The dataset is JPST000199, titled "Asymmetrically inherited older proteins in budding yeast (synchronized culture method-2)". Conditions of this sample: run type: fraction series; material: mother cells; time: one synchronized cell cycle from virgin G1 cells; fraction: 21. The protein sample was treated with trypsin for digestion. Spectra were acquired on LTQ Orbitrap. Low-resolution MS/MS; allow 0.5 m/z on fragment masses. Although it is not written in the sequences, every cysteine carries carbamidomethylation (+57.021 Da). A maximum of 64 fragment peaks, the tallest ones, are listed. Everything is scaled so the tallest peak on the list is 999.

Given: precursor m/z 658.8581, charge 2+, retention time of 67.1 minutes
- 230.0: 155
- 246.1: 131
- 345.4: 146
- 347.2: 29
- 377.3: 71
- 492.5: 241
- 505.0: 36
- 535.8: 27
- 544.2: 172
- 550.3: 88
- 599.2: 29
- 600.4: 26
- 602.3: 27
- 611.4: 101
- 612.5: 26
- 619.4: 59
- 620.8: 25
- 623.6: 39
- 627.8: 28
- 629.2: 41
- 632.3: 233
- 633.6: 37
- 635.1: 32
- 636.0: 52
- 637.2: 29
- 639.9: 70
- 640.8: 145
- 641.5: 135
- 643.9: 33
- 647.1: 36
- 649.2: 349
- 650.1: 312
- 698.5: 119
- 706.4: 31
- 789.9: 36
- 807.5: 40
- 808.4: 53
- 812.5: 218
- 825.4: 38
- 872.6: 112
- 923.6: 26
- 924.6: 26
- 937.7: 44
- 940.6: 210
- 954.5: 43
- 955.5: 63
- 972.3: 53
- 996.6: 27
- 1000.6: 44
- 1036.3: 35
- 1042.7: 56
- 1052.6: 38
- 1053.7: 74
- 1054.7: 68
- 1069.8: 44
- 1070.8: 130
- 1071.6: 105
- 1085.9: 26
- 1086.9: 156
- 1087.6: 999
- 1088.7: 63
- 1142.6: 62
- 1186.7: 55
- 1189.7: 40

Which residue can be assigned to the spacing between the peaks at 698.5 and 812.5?
Gap: 114.0 | Match: asparagine (N) | Residue mass: 114.0

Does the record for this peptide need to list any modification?
Yes, the peptide is modified: a heavy SILAC label on R11.

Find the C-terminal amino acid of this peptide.
Arginine (R)

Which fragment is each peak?
611.4 [y5], 698.5 [y6], 812.5 [y7], 940.6 [y8], 1087.6 [y9], 544.2 [y9^2], 230.0 [b2], 377.3 [b3], 619.4 [b5], 706.4 [b6], 923.6 [y8-NH3], 602.3 [b5-NH3], 612.5 [y5 M+1], 1088.7 [y9 M+1]

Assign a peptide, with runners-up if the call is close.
{"TQFQNSLFVAR[+6.0201]": "99%"}

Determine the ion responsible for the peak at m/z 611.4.
m/z 611.4 = y5; the last 5 residues (LFVAR), charge 1+.

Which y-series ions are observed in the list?
y5, y6, y7, y8 and y9.

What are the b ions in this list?
b2, b3, b5 and b6.

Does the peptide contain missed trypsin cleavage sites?
Zero.